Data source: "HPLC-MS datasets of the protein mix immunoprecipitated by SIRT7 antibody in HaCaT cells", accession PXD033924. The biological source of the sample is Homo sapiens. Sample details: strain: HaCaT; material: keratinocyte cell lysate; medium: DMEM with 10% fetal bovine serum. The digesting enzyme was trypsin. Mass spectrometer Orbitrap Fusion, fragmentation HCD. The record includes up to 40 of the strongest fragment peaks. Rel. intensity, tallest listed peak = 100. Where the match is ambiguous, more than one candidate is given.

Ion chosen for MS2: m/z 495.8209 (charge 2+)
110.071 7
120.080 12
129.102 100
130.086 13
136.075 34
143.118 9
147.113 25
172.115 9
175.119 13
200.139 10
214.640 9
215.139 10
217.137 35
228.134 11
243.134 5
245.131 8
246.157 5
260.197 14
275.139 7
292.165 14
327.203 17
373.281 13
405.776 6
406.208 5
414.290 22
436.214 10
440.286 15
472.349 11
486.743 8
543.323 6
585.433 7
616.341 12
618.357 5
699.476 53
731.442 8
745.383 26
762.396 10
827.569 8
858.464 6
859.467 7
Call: YKNIVLLK (confidence 99%)
Formula: C48H83N11O11; Calculated mass: 989.6274 Da; Precursor error: -0.1 ppm; Observed mass: 989.627 Da
Ion assignments:
y1	147.11
y2	260.20
y3	373.28
y4	472.35
y5	585.43
y6	699.48
y7	827.57
y7(2+)	414.29
b2	292.17
b3	406.21
b5	618.36
b6	731.44
y1-H2O	129.10
y1-NH3	130.09
y7-NH3(2+)	405.78
b2-NH3	275.14
int(NI-CO)	200.14
int(NI)	228.13
int(NIV)	327.20
int(NIVL)	440.29
imm(Y)	136.08